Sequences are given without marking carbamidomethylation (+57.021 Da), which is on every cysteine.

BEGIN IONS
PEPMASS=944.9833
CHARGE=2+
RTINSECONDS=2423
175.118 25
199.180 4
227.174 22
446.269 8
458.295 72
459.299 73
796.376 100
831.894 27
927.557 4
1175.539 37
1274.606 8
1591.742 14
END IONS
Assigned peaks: 175.118 y1 +R | 446.269 y4 +VAT | 1175.539 y10 | 1274.606 y11 +V | 1591.742 y14 +PGY | 796.376 y14++ | 831.894 y15++ +A | 227.174 b2 +LL | 199.180 a2
Interpretation: LLAPGYVGQEHYDVATR
Posterior probability: 90%
Chemical formula: C85H129N23O26
Calculated mass: 1887.9479 Da
Intensity explained: 62%
Bond coverage: 6 of 16
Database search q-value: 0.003
Observed mass: 1887.952 Da
Stretches of unproven order: P4-Y6, G8-D13, V14-T16

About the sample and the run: Ancient dental calculus from individuals of the western Eurasian steppe, from the Eneolithic to the Late Bronze Age, was analysed by shotgun palaeoproteomics. The aim was to detect dietary milk proteins and their animal source, and to test whether dairying began at the start of the Early Bronze Age. Each run is one individual's calculus extract. Experimental condition: organism: Homo sapiens; material: dental calculus (ancient). Digestion: trypsin. The experiment used Q Exactive HF as its mass spectrometer.